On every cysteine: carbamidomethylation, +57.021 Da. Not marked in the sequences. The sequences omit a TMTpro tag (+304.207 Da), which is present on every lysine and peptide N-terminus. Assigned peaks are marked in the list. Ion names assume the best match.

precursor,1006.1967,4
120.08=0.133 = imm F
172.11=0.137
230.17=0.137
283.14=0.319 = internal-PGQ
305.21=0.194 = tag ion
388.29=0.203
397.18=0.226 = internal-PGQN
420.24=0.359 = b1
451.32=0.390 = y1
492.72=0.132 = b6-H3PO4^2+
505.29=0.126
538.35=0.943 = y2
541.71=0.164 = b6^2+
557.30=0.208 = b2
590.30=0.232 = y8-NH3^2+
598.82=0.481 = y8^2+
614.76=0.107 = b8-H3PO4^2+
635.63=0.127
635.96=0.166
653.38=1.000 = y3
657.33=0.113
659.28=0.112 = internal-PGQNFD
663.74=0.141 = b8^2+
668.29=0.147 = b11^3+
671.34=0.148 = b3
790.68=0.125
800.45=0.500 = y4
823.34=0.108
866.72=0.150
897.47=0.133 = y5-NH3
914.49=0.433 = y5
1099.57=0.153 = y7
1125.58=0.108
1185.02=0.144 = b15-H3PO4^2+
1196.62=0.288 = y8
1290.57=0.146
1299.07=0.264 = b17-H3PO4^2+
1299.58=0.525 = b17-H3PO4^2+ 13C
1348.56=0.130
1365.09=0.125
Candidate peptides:
1. DHNS[Phospho]EDEDEDKYADDIDMPGQNFDSK (prob. 99%)
Modifications: phosphorylation on S4
Monoisotopic mass: 4020.7666 Da
Cleavages seen: 13 of 25
Protein's organism: Homo sapiens
Order taken from the database: S4-D6, E7-D8, E9-K11, Y12-M18, G20-Q21

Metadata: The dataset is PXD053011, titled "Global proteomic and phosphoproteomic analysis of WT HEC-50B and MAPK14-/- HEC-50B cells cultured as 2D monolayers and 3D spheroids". Derived from Homo sapiens. Sample details: strain: HEC-50B; material: cells; time: 12 days culture; extract: phosphopeptides (Fe-NTA enrichment); mixed conditions: wild type and MAPK14 knockout, 2D monolayer and 3D spheroid; fraction: 4. Protease used: trypsin. Spectra were recorded on Orbitrap Exploris 480 using HCD fragmentation.